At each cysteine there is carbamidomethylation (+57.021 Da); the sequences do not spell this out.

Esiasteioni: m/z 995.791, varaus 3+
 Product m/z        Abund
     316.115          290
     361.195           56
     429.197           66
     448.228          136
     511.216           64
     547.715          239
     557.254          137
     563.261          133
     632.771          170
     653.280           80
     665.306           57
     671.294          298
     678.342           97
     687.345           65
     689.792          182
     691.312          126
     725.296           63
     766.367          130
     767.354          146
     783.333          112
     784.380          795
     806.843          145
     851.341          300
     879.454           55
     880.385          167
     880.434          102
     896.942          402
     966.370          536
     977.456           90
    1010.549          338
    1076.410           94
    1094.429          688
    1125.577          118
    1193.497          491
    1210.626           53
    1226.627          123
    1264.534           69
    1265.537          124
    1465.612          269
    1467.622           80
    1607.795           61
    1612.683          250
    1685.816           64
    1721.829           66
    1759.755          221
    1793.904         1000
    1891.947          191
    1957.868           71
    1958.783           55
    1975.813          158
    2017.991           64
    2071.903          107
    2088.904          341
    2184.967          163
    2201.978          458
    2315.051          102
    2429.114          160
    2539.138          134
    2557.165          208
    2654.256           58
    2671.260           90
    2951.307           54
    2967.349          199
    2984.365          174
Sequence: DAELQNLLLDTFFSNAVQDCQDSWR - 0.99
PTMs: only the fixed ones
Elemental formula: C129H193N35O45S
Calculated monoisotopic mass: 2984.3611 Da
Backbone bonds with an ion: 21 of 24
Observed mass: 2984.351 Da
Annotated peaks:
316.12: b3
361.20: y2
429.20: b4
448.23: y3
511.22: internal DTFF
547.72: y8²⁺
557.25: b5
563.26: y4
632.77: y10²⁺
653.28: b6-H2O
671.29: b6
689.79: y11²⁺
691.31: y5
766.37: b7-H2O
767.35: b7-NH3
784.38: b7
806.84: y13²⁺
851.34: y6
879.45: b8-H2O
880.39: y14²⁺
880.43: b8-NH3
966.37: y7
1010.55: b9
1076.41: y8-H2O
1094.43: y8
1125.58: b10
1193.50: y9
1226.63: b11
1264.53: y10
1465.61: y12
1607.80: b14
1612.68: y13
1721.83: b15
1759.76: y14
1891.95: b17
1958.78: y16-NH3
1975.81: y16
2071.90: y17-NH3
2088.90: y17
2184.97: y18-NH3
2201.98: y18
2315.05: y19
2429.11: y20
2539.14: y21-H2O
2557.17: y21

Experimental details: Digested with trypsin. Instrument used: timsTOF Pro.